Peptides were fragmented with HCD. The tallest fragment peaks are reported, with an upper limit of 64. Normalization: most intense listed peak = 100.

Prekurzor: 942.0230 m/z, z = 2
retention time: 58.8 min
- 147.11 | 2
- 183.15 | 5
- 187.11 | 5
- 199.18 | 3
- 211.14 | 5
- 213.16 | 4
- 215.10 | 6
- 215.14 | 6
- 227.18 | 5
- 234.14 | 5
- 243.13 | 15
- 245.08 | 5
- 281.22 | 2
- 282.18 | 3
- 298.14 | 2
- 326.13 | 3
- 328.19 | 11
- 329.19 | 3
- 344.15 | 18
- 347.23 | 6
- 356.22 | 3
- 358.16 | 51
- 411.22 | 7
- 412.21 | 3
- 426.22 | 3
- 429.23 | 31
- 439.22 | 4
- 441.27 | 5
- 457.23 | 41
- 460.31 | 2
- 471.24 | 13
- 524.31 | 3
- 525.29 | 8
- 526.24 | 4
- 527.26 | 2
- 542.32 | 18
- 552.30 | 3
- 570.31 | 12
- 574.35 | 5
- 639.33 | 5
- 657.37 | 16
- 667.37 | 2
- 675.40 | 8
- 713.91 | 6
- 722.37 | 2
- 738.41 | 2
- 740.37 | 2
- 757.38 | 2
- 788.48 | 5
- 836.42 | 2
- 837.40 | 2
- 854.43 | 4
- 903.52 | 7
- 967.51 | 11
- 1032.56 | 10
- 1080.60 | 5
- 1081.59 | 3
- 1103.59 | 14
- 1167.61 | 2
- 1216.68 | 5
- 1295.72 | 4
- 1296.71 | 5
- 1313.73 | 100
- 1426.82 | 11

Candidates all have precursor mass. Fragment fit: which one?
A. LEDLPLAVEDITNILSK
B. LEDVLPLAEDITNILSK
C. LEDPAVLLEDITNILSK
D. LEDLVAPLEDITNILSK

LEDVLPLAEDITNILSK, candidate B. How many b and y ions match? 12 for A, 21 for B, 13 for C and 16 for D.

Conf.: almost certain
Peak annotations: y1 at 147.11, int. LP-CO at 183.15, int. DV-CO at 187.11, int. IL-CO at 199.18, int. LP at 211.14, int. VL at 213.16, int. DV at 215.10, a2 at 215.14, int. IL at 227.18, y2 at 234.14, b2 at 243.13, int. ED at 245.08, int. PLA at 282.18, int. EDV-H2O at 326.13, int. DVL at 328.19, int. EDV at 344.15, y3 at 347.23, b3 at 358.16, int. PLAE at 411.22, a4 at 429.23, b4-H2O at 439.22, b4 at 457.23, y4 at 460.31, a5 at 542.32, y10^2 at 552.30, b5 at 570.31, y5 at 574.35, int. PLAEDI at 639.33, y12^2 at 657.37, b6 at 667.37, y6 at 675.40, y13^2 at 713.91, y7 at 788.48, y8 at 903.52, y9 at 1032.56, y10 at 1103.59, y11 at 1216.68, y12-H2O at 1295.72, y12-NH3 at 1296.71, y12 at 1313.73, y13 at 1426.82